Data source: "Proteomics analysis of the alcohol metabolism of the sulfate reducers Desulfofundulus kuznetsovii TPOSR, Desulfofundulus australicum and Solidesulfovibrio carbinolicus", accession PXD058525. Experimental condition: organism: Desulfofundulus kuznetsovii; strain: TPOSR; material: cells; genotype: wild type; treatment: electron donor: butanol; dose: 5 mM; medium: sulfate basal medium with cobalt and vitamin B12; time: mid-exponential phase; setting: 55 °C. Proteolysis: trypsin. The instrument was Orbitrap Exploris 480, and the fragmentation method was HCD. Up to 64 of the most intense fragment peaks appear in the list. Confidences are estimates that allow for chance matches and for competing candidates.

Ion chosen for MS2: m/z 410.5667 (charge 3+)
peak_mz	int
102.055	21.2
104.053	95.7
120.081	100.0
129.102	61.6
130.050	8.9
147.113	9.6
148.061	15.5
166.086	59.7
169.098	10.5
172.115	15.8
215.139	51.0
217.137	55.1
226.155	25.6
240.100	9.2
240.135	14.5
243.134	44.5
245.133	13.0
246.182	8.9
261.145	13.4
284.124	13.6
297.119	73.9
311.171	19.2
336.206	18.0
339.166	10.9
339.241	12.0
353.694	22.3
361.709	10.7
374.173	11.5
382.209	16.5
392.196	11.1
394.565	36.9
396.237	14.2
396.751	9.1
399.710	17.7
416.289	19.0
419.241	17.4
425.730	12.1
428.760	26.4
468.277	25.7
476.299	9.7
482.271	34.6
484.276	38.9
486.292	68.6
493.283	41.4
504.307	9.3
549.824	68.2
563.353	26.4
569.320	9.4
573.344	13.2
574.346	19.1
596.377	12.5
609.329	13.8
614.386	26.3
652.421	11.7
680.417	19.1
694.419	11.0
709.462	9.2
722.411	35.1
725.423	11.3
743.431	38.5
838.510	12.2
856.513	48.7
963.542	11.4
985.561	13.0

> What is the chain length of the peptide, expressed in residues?
A total of 10 residues.

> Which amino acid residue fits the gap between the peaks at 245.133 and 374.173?
Taking the difference yields 129.040, in agreement with glutamate (E), residue mass 129.043.

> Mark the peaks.
  104.053 M immonium
  486.292 y4
  549.824 y9^2
  217.137 a2
  856.513 y7
  243.134 y2-H2O
  493.283 y8^2
  484.276 y8-H2O^2
  743.431 y6
  428.760 y7^2
  614.386 y5
  468.277 y4-H2O
  226.155 internal-KP
  102.055 E immonium
  148.061 y1
  261.145 y2
  985.561 y8
  245.133 b2
  596.377 y5-H2O
  838.510 y7-H2O
  339.241 internal-PKI
  374.173 b3
  725.423 y6-H2O
  130.050 y1-H2O

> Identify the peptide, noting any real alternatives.
MLEIEKPKIE [99%]

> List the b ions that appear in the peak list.
b2 and b3.